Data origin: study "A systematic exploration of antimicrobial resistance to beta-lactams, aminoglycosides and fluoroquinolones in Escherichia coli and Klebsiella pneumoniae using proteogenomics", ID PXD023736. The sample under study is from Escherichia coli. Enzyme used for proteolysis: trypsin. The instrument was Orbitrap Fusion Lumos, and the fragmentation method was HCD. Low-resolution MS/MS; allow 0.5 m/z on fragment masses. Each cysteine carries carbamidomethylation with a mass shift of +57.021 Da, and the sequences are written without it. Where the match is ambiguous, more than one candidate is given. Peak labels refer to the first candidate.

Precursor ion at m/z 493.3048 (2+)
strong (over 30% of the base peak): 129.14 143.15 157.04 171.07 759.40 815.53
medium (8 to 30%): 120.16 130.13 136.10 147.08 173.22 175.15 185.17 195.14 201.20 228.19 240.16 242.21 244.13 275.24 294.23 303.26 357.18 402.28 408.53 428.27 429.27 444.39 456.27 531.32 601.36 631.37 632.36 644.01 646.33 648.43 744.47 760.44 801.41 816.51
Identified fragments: 147.08 y1 +K | 275.24 y2 +K | 631.37 y5 +ENL | 744.47 y6 +I | 815.53 y7 +A | 408.53 y7 2+ | 171.07 b2 +AV | 242.21 b3 +A | 129.14 y1-H2O | 143.15 a2 | 456.27 a5 | 632.36 y5 iso1 | 816.51 y7 iso1
Suggested sequence: AVAIENLKK
Reliability: 0.99
PTMs: none | Molecular formula: C44H80N12O13 | Calculated mass: 984.5968 Da | Error: -1.8 ppm | Bond coverage: 5 of 8 | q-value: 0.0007 | From protein: ATP-dependent 6-phosphofructokinase isozyme 1 (pfkA, P0A797) | Protein's organism: Escherichia coli